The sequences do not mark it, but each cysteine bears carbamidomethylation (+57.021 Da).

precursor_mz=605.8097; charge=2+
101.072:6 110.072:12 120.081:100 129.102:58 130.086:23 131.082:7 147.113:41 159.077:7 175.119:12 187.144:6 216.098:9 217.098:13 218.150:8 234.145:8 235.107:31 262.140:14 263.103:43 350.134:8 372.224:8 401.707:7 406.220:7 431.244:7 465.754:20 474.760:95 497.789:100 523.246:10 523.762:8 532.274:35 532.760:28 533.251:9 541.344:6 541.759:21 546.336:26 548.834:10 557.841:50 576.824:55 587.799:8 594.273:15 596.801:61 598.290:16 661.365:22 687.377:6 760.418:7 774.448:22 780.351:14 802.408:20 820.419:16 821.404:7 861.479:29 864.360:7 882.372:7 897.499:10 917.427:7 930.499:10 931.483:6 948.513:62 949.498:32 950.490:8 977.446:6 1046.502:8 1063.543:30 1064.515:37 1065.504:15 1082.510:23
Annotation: 147.113 = y1 +K, 262.140 = y2 +D, 546.336 = y4 +RK, 661.365 = y5 +D, 774.448 = y6 +L, 861.479 = y7 +S, 431.244 = y7++, 948.513 = y8 +S, 474.760 = y8++, 1063.543 = y9 +D, 532.274 = y9++, 263.103 = b2 +FD, 350.134 = b3 +S, 532.760 = b9++, 129.102 = y1-H2O, 130.086 = y1-NH3, 372.224 = y3-H2O, 930.499 = y8-H2O, 931.483 = y8-NH3, 465.754 = y8-H2O++, 523.762 = y9-NH3++, 1046.502 = b9-H2O, 235.107 = a2, 596.801 = precursor-H2O++, 120.081 = Imm-F
Suggested sequence: FDSSLDRKDK (confidence 99%)
Mods: none
Backbone bonds with an ion: 8 of 9
Protein match: Peptidyl-prolyl cis-trans isomerase FKBP4 (FKBP4, Q02790)

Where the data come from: Source species: Homo sapiens. Conditions of this sample: strain: HCC1937; material: cells; extract: HLA class I bound peptides (immunoprecipitation); method: Q Exactive. Fragmentation was done with HCD.